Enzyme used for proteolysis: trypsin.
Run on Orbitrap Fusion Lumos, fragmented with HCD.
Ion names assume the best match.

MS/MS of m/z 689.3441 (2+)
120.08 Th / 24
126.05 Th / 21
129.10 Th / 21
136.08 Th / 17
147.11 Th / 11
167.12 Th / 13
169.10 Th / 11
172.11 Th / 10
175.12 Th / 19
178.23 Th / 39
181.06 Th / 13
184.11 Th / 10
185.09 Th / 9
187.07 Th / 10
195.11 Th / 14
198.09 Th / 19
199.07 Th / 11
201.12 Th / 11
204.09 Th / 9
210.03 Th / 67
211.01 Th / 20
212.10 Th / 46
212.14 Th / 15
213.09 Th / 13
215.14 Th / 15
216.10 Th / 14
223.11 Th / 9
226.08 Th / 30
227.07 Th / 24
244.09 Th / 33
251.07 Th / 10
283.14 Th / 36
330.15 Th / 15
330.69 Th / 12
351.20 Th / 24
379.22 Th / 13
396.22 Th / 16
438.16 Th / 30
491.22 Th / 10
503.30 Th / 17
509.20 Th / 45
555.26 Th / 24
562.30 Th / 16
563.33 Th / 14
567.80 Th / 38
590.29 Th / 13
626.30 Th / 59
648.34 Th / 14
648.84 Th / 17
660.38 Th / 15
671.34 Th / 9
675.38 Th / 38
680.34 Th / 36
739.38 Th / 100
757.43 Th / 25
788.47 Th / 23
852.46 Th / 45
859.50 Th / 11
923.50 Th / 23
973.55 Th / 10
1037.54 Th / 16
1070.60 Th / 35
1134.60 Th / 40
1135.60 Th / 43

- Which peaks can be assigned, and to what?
  147.11 [y1 +K]; 555.26 [y4 +NM(+15.99)F]; 626.30 [y5 +A]; 739.38 [y6 +L]; 852.46 [y7 +I]; 923.50 [y8 +A]; 1037.54 [y9 +N]; 1134.60 [y10 +P]; 567.80 [y10(2+)]; 244.09 [b2 +QD]; 129.10 [y1-18]; 562.30 [y5-64]; 675.38 [y6-64]; 788.47 [y7-64]; 859.50 [y8-64]; 973.55 [y9-64]; 1070.60 [y10-64]; 226.08 [b2-18]; 227.07 [b2-17]; 438.16 [b4-17]; 509.20 [b5-17]; 216.10 [a2]; 680.34 [p-18(2+)]; 184.11 [int PN-28]; 185.09 [int DP-28]; 212.10 [int PN]; 213.09 [int DP]; 283.14 [int PNA]; 396.22 [int PNAI]; 120.08 [immonium F]; 1135.60 [y10+i]

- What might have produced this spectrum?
  QDPNAILANM(+15.99)FK
Estimated confidence: firm, 99%

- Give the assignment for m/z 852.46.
  m/z 852.46 corresponds to y7, i.e. the last 7 residues (ILANMFK), charge 1+.

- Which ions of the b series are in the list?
  b2.

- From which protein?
  Chitin-binding type-4 domain-containing protein (A0A8W8P0S3, Magallana gigas), residues 1757 to 1768; the same sequence is also encoded elsewhere (other genes: 1).

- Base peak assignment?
  The identity of the m/z 739.38 peak is y6: the last 6 residues (LANMFK), charge 1+.